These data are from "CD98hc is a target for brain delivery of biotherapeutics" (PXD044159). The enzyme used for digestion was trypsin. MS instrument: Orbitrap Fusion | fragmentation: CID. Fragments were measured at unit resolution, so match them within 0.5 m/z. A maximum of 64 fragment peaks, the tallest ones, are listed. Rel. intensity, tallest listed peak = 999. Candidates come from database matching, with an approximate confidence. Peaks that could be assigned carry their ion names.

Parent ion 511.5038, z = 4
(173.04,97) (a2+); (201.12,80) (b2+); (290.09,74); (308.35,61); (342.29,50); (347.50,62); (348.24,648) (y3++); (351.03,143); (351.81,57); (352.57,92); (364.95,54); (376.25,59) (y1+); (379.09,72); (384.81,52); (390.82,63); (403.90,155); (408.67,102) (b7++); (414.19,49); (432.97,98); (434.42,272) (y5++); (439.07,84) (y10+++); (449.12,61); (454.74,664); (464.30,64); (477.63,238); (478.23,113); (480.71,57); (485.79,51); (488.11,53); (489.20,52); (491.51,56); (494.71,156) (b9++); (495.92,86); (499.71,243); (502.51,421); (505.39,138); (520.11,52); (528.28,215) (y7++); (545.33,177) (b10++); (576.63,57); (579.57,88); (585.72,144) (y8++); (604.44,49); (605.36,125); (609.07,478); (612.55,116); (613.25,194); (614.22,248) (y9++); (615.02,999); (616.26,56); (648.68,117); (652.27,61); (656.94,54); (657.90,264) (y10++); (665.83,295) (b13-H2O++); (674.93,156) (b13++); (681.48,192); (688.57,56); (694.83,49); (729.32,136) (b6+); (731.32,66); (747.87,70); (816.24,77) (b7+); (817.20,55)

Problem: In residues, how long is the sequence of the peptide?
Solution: 16 amino acid residues.

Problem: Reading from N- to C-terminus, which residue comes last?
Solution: It is lysine (K).

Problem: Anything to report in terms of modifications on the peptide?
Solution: Yes, report a TMT 6/10/11-plex tag on K16.

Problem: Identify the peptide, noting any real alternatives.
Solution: SLYHDISGDTSGDYRK(tmt), 99%

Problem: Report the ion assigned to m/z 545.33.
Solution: Peak m/z 545.33 -> b10++: the first 10 residues (SLYHDISGDT), charge 2+.

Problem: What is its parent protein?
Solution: Annexin A11 (ANXA11, P50995), residues 480 to 495.